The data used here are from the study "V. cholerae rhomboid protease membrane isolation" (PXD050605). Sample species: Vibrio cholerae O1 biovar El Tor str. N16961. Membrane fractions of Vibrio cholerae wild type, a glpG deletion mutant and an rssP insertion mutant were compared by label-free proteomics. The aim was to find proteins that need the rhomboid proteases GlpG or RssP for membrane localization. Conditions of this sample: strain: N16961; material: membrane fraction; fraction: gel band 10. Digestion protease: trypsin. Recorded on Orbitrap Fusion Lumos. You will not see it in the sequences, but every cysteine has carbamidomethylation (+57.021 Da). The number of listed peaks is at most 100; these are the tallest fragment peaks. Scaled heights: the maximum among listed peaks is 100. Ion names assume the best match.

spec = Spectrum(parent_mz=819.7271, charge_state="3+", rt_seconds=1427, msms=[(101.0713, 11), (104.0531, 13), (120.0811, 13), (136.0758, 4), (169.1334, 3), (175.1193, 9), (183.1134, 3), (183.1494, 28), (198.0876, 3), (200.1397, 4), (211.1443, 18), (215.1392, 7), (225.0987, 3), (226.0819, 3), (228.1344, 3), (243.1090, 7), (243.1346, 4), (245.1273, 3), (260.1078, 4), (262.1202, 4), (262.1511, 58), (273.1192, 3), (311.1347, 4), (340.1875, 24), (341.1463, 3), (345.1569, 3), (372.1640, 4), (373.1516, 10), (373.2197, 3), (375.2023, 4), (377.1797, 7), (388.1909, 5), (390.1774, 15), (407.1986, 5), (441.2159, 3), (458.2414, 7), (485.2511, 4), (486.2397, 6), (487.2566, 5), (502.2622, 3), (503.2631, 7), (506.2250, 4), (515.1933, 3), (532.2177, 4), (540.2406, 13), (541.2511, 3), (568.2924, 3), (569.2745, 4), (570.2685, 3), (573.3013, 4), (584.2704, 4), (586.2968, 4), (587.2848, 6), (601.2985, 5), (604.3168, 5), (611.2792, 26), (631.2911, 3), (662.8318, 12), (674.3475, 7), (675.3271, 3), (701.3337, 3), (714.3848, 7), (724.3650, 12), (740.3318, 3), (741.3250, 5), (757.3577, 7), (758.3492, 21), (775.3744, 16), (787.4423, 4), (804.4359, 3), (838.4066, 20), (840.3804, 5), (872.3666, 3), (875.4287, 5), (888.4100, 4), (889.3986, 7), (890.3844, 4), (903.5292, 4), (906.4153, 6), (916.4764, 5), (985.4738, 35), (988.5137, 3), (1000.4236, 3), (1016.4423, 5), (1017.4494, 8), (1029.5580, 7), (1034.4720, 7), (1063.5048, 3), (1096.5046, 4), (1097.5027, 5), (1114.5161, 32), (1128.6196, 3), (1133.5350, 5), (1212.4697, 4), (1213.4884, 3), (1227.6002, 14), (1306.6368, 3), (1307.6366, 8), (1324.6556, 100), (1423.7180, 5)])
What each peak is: y1 (175.12); y2 (262.15); y3 (377.18); y4 (540.24); y5 (611.28); y6 (724.37); y7 (838.41); y8 (985.47); y9 (1114.52); y10 (1227.60); y11 (1324.66); y11^2+ (662.83); y12 (1423.72); b2 (243.11); b3 (390.18); b4 (503.26); b7 (775.37); b8 (906.42); b9 (1034.47); b10 (1133.54); y2-17 (245.13); y9-18 (1096.50); y11-18 (1306.64); y11-17 (1307.64); b2-18 (225.10); b2-17 (226.08); b3-18 (372.16); b3-17 (373.15); b4-18 (485.25); b4-17 (486.24); b5-18 (586.30); b5-17 (587.28); b7-18 (757.36); b7-17 (758.35); b8-18 (888.41); b9-17 (1017.45); a1 (101.07); internal PL-28 (183.15); internal QV-28 (200.14); internal PL (211.14); internal IT (215.14); internal QV (228.13); internal LE (243.13); internal MQ (260.11); internal NF (262.12); internal TNG (273.12); internal PLE (340.19); internal NFI (375.20); internal PLEF (487.26); internal PLEFN (601.30); internal PLEFNL (714.38); imm M (104.05); imm F (120.08); imm Y (136.08); y9-18 iso1 (1097.50)
Rank 1: QNFITNGMQVPLEFNLAYDSR
Confidence in the match: strong
PTMs: none
Chemical formula: C109H165N29O34S
Monoisotopic mass: 2456.1794 Da
Error: -8.1 ppm
Bond coverage: 17 of 20
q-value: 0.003
Source protein: Lipoprotein-related protein (VC_1064, Q9KT41)
Position in protein: 73-93
Protein's organism: Vibrio cholerae